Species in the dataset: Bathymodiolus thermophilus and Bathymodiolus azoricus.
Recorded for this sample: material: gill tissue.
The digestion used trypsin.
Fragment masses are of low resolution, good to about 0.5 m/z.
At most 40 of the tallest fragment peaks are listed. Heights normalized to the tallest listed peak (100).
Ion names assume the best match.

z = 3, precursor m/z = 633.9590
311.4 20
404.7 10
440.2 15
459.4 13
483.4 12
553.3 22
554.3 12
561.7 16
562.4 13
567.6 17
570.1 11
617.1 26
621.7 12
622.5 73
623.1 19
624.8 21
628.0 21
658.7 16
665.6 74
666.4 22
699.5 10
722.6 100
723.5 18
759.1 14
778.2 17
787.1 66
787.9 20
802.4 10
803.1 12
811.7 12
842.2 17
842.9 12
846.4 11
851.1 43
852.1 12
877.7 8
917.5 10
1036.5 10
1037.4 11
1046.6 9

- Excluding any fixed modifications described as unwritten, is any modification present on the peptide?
  No modifications to list.

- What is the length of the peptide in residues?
  16 residues long.

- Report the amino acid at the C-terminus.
  K, that is, lysine.

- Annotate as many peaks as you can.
  722.6: y12^2+, 665.6: y11^2+ or b11^2+, 787.1: y13^2+, 851.1: y14^2+, 617.1: y10^2+, 553.3: b5-H2O or y5-NH3, 628.0: parent-H2O^3+, 440.2: b4-NH3, 459.4: y8^2+, 483.4: b8-H2O^2+, 570.1: y5, 846.4: y7, 1036.5: b9-H2O, 917.5: y8, 699.5: y6, 1046.6: y9, 877.7: b15^2+ or y15-H2O^2+

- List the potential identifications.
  {"QAQENPWEAFEATHNK": 0.99}

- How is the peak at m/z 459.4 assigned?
  The peak at m/z 459.4 belongs to y8^2+, i.e. the last 8 residues (AFEATHNK), charge 2+.

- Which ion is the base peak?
  The peak at m/z 722.6 comes from y12^2+, that is, the last 12 residues (NPWEAFEATHNK), charge 2+.